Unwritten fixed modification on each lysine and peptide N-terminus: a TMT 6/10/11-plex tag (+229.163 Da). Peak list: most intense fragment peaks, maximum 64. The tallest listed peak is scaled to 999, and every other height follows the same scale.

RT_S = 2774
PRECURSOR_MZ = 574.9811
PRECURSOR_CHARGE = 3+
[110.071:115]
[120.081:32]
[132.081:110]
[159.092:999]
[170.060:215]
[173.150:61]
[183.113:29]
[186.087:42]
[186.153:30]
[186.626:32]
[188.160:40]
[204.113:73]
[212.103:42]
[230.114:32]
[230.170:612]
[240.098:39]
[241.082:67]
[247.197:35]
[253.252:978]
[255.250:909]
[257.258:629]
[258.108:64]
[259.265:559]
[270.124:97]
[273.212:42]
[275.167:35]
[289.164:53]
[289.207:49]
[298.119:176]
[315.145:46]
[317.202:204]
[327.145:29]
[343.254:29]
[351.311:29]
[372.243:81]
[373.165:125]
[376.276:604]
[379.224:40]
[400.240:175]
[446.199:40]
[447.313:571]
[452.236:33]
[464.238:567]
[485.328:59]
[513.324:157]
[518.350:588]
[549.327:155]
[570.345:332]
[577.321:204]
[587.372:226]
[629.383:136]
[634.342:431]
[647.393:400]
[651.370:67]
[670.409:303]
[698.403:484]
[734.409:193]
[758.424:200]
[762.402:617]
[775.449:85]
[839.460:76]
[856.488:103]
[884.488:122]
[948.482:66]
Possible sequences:
#1 SM(ox)LGQWQEAAK	99%
Formula: C70[13C]8H125N17[15N]2O22S; Calculated mass: 1721.9176 Da; Intensity explained: 60%; Backbone bonds with an ion: 10 of 10; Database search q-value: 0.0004; Protein match: STI1 domain-containing protein (KIW84_042089, A0A9D4XES0); Taxon: Pisum sativum; Observed mass: 1721.921 Da; Residues whose order the peaks leave open: none
Peak labels:
376.28	y1
447.31	y2
518.35	y3
647.39	y4
775.45	y5
317.20	b1
464.24	b2
577.32	b3
634.34	b4
762.40	b5
948.48	b6
629.38	y4-H2O
758.42	y5-NH3
379.22	y5-H2O++
400.24	b2-CH4SO
513.32	b3-CH4SO
570.35	b4-CH4SO
698.40	b5-CH4SO
884.49	b6-CH4SO
289.21	a1
549.33	a3
734.41	a5
186.09	internal GQ
230.11	internal QE-CO
240.10	internal QE-H2O
258.11	internal QE
315.15	internal QW
159.09	Imm-W
230.17	intact tag

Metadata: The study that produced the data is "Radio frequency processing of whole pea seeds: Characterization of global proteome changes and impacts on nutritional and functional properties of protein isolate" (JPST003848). Sample species: Lathyrus oleraceus subsp. oleraceus. The sample: material: seed protein isolate. Proteins were cut into peptides with trypsin. Acquisition instrument: Q Exactive.